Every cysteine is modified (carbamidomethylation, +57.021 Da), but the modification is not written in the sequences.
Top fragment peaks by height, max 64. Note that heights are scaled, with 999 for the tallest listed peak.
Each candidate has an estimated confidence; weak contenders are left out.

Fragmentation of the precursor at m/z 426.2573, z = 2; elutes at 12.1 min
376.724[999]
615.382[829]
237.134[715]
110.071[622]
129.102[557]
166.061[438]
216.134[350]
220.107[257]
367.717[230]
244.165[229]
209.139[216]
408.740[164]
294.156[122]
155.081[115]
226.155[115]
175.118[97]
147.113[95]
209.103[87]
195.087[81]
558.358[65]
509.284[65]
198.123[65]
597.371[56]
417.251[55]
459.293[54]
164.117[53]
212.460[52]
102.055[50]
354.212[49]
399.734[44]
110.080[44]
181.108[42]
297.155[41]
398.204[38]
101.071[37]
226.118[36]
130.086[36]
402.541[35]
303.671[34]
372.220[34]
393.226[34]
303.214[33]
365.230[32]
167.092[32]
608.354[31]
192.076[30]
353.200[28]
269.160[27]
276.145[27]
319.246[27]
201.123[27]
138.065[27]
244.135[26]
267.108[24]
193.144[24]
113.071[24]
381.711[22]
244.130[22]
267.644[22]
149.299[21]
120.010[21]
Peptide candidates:
1) VHGVSKPK (99%)
Formula: C38H66N12O10
Mass error: -2.9 ppm
Cleavages seen: 6 of 7
From protein: Platelet endothelial cell adhesion molecule (Pecam1, Q08481)
Location: 117-124
Protein's organism: Mus musculus
Peak annotations: y7(2+) at 376.724 | y6 at 615.382 | b2 at 237.134 | imm. H at 110.071 | y1-H2O at 129.102 | internal-SK at 216.134 | y7-H2O(2+) at 367.717 | y2 at 244.165 | a2 at 209.139 | b3 at 294.156 | y2-H2O at 226.155 | y1 at 147.113 | internal-HG at 195.087 | y5 at 558.358 | internal-SK-H2O at 198.123 | y6-H2O at 597.371 | parent-H2O(2+) at 417.251 | y4 at 459.293 | internal-GVS-H2O at 226.118 | y1-NH3 at 130.086 | b4 at 393.226 | a4 at 365.230 | internal-HG-CO at 167.092 | b6 at 608.354 | b3-H2O at 276.145 | internal-GVS at 244.130

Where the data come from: Sample origin: Mus musculus. Sample conditions: genotype: wild type; material: lung; extract: integral membrane fraction (carbonate-extracted); time: adult. The peptides come from proteins digested with trypsin.